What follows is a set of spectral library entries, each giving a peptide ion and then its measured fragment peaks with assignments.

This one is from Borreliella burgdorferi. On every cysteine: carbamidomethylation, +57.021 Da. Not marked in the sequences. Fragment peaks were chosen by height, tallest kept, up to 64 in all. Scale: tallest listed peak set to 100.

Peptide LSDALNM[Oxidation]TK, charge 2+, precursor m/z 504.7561
84.0810 10 imm. K-NH3
86.0967 100 imm. L/I
101.0712 2
102.0553 3
110.0716 11
120.0811 2
125.1076 4
129.1026 23 y1-H2O
130.0866 5 y1-NH3
136.0761 2
147.1132 9 y1
155.1183 5
159.0768 3 internal-DA-CO
166.0615 4
173.1288 31 a2
175.1193 4
183.1134 3 b2-H2O
187.0717 2 internal-DA
187.1445 4
201.1238 18 b2
203.0666 4 internal-SD
209.1399 2
215.1394 3
220.1086 2
227.1395 2
237.1351 5
248.1612 5 y2
262.0863 2 internal-NM[Oxidation]
274.1040 5 internal-SDA
298.1406 7 b3-H2O
299.0627 2
316.1510 7 b3
331.1984 4 y3-CH4SO
359.1930 2 a4
387.1884 5 b4
395.1969 7 y3
445.2415 6 y4-CH4SO
447.2322 3
460.2530 2
471.2599 2
492.2137 4 y4-NH3
509.2401 20 y4
558.3257 7 y5-CH4SO
560.3169 2
622.3242 15 y5
629.3628 11 y6-CH4SO
675.3557 2 y6-H2O
693.3616 21 y6
718.3858 2
719.3579 3
726.3793 2
744.3903 23 y7-CH4SO
786.3997 3
790.3793 3 y7-H2O
808.3882 34 y7
813.4119 3
814.4029 2
831.4224 26 y8-CH4SO
841.4050 2
877.4091 6 y8-H2O
895.4199 41 y8
905.4045 2
933.4761 2
945.4886 4
Estimated probability: 99%

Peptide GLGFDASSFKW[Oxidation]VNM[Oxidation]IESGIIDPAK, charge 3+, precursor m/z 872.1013
110.0712 13
120.0807 57 imm. F
129.1022 86 y1-H2O
130.0862 16 y1-NH3
136.0757 32
141.1022 9 internal-PA-CO
143.1178 51 a2
147.1127 27 y1
169.0970 15 internal-PA
171.1127 34 b2
173.1286 7
175.1189 9
177.1022 21 internal-GF-CO
178.2119 27
181.0971 16
198.0874 7
201.1235 9 y2-NH3
205.0971 10 internal-GF
216.0975 7
218.1502 17 y2
226.1191 10
228.1344 28 b3
237.1351 11
240.1343 9
244.1660 7
262.0861 8 internal-NM[Oxidation]
276.1711 9 internal-FK
297.1568 8
315.2034 100 y3
316.1659 10
320.1248 18 internal-GFD
347.2084 11
430.2306 16 y4
543.3149 14 y5
613.2858 11
652.3115 7
713.4208 14 y7
716.4536 8
726.3701 8
794.4033 16 y14-NH3 2+
795.3465 20
796.3498 21
800.4554 29 y8
839.9254 11
850.4015 8
911.4895 9 y9-H2O
929.4991 36 y9
931.4013 7
1031.4769 14
1042.4672 8
1042.5834 13 y10
1107.6252 8
1159.5375 10
1189.5410 7
1239.6605 14 y12-CH4SO
1264.5754 8
1303.6599 13 y12
1329.6431 12
1338.7271 17 y13-CH4SO
1402.7341 7 y13
1498.7502 10
1522.8008 9
1586.8004 7 y14-H2O
1587.8029 8 y14-H2O isotope
Estimated probability: 99%

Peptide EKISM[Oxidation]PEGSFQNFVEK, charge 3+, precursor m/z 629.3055
110.0716 17
120.0811 100 imm. F
129.1026 53 y1-H2O
130.0866 10 y1-NH3
136.0760 14
147.1132 16 y1
165.1027 9
169.1340 28
175.1194 10
197.1290 30
199.1083 15
227.1033 23
234.1244 9
240.1350 45 b2-H2O
251.1510 11
258.1457 22 b2
270.1093 15
276.1354 17
276.1563 17 y2
284.1251 13 internal-PEG
341.1833 18
369.1783 21
375.2254 13 y3
387.2043 9
439.5757 27
452.2155 10
504.2566 79
509.2402 9
522.2941 13 y4
523.2908 32
540.2906 9
541.2995 21 b5-CH4SO
560.7988 40
580.3113 18
587.2886 26 b5-H2O
590.2952 12
596.3174 27
605.2991 19 b5
608.3061 62
610.3325 15
620.8028 11
636.3375 34 y5
658.8600 73
694.3781 20
727.3796 13
742.3875 36
747.3715 22 y6-NH3
751.8913 10
755.3751 31
764.3966 29 y6
772.4019 12
816.4141 11
853.4229 11
870.4458 75
872.4402 12
883.4346 14
911.4636 26 y7
957.4382 11 b9-H2O
998.4984 11 y8
1007.5048 77
1055.5190 52 y9
1120.5895 29
1127.5039 23
1316.7084 9
Estimated probability: 99%

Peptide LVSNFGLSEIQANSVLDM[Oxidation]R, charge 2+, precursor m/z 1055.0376
120.0808 15 imm. F
129.1022 14
175.1190 11 y1
178.2106 18
185.1650 29 a2
202.0823 23 internal-SN
213.1599 25 b2
258.1564 52 y2-CH4SO
262.1188 11 internal-NF
315.2075 9
318.1814 7 internal-FGL
319.1404 9 internal-NFG
322.1550 62 y2
349.1513 21 internal-SNF
371.1351 7
373.1836 10 y3-CH4SO
388.1624 7
389.1462 11
396.2245 10 b4-H2O
406.1729 12 internal-SNFG
414.2364 7 b4
437.1824 13 y3
474.2356 7
484.2202 8
486.2691 10 y4-CH4SO
501.2473 8
502.2317 15
516.2834 9
519.2574 12
533.3103 8 a5
550.2672 20 y4
561.3052 15 b5
601.3010 13 b6-NH3
615.3165 8
649.3353 8 y5
672.3709 13 y6-CH4SO
686.3902 7
714.3843 10 b7-NH3
736.3679 15 y6
786.4125 21 y7-CH4SO
850.4113 26 y7
857.4485 34 y8-CH4SO
921.4485 40 y8
968.4868 13
985.5089 50 y9-CH4SO
1032.4875 8 y9-NH3
1049.5076 53 y9
1098.5941 46 y10-CH4SO
1162.5918 38 y10
1209.6204 7
1227.6354 39 y11-CH4SO
1291.6332 28 y11
1297.6466 9
1314.6670 100 y12-CH4SO
1360.6487 7 y12-H2O
1378.6659 63 y12
1427.7494 21 y13-CH4SO
1484.7733 73 y14-CH4SO
1491.7493 15 y13
1531.7574 7 y14-NH3
1548.7719 50 y14
1631.8422 16 y15-CH4SO
1696.8439 8
1832.9156 10 y17-CH4SO
Estimated probability: 99%

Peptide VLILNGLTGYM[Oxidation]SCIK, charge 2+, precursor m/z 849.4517
110.0715 3
120.0810 5
129.1025 13 y1-H2O
130.0867 3 y1-NH3
136.0759 11 imm. Y
147.1130 7 y1
172.0719 3 internal-NG
185.1651 44 a2
187.1445 3 internal-LT-CO
199.1808 17 internal-LI-CO
213.1601 100 b2
215.1394 4 internal-LT
226.1192 3
227.1757 14 internal-LI
228.1349 7 internal-LN
260.1975 3 y2
281.2232 9
285.1563 12 internal-LNG
326.2445 31 b3
327.2030 6
340.2608 3 internal-LIL
341.2196 5 internal-ILN
353.2197 5
381.2130 4
384.2249 4
398.2413 3 internal-ILNG
420.2285 8 y3
480.2822 4
507.2605 16 y4
529.3828 4
536.3464 4 b5-NH3
565.3724 3
590.2979 14 y5-CH4SO
593.3674 6 b6-NH3
610.3932 4 b6
654.2966 12 y5
658.2922 3
753.3602 7 y6-CH4SO
791.4790 3
810.3825 22 y7-CH4SO
817.3586 6 y6
874.3811 30 y7
911.4310 37 y8-CH4SO
920.5217 3
957.4180 3 y8-H2O
975.4280 44 y8
1024.5139 8 y9-CH4SO
1081.5355 27 y10-CH4SO
1088.5133 9 y9
1145.5331 30 y10
1149.5240 3
1178.5536 7
1195.5776 32 y11-CH4SO
1234.6802 3
1241.5682 3 y11-H2O
1242.5529 9 y11-NH3
1259.5760 32 y11
1291.6370 7
1308.6604 23 y12-CH4SO
1354.6479 3 y12-H2O
1355.6373 7 y12-NH3
1372.6594 21 y12
1421.7472 5 y13-CH4SO
1485.7306 3
Estimated probability: 99%